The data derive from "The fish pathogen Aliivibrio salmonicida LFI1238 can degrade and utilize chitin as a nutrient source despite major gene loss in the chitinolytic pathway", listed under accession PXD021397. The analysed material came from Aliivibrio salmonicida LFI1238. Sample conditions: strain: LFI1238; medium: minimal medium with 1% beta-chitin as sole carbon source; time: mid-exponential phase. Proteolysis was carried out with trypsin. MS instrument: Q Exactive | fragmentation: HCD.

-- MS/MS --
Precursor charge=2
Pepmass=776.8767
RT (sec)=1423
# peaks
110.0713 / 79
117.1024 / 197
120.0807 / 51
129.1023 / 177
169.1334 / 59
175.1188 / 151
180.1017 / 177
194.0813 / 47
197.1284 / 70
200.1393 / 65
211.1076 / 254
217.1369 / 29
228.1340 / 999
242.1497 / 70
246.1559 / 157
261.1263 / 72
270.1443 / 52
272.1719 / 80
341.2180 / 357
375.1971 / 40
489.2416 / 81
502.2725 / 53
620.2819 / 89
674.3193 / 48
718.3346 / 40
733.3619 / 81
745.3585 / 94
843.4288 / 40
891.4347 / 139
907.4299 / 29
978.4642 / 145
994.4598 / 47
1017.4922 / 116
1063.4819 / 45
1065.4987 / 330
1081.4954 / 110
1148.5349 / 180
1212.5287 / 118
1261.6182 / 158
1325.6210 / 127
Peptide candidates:
#1 VQLM[Oxidation]SSGTIMNEAR (firm, 99%)
Modifications: oxidation on M4
Chemical formula: C62H109N19O23S2
Intensity explained: 70%
Bonds covered: 11 of 13
Protein: Pyruvate dehydrogenase E1 component (aceE, B6ELF6)
Residues: 727-740
Protein's organism: Aliivibrio salmonicida
Order not fixed by the main ion series: V1-Q2, G7-T8
What each peak is: 175.1188: y1, 246.1559: y2, 375.1971: y3, 489.2416: y4, 620.2819: y5, 733.3619: y6, 891.4347: y8, 978.4642: y9, 1065.4987: y10, 1212.5287: y11, 1325.6210: y12, 228.1340: b2, 341.2180: b3, 1148.5349: y11-CH4SO, 1261.6182: y12-CH4SO, 718.3346: y13-H2O++, 211.1076: b2-NH3, 200.1393: a2, 242.1497: int. QL, 261.1263: int. LM[Oxidation]